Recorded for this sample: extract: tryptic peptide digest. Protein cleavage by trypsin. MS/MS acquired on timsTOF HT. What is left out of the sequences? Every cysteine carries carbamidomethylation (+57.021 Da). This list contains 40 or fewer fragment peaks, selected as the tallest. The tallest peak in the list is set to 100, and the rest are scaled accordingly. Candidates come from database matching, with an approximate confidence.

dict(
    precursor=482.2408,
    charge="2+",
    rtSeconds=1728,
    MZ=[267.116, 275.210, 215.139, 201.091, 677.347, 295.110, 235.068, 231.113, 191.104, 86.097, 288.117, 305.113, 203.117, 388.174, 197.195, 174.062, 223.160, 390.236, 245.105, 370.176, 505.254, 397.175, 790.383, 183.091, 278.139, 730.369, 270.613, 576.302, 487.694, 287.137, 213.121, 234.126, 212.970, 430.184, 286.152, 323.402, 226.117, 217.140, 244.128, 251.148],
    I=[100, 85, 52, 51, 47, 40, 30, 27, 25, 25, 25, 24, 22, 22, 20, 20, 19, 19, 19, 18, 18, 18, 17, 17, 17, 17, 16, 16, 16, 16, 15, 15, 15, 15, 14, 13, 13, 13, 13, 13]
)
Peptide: [+42.0106]-MLTADDKK (prob. 0.90)
PTMs: acetylation on the N-terminus
Error: -7.5 ppm
Bonds covered: 6 of 7
Interpreted peaks: 86.097 (imm. L/I), 174.062 (b1), 244.128 (y4-H2O^2+), 275.210 (y2), 287.137 (b2), 370.176 (b3-H2O), 390.236 (y3), 505.254 (y4), 576.302 (y5), 677.347 (y6)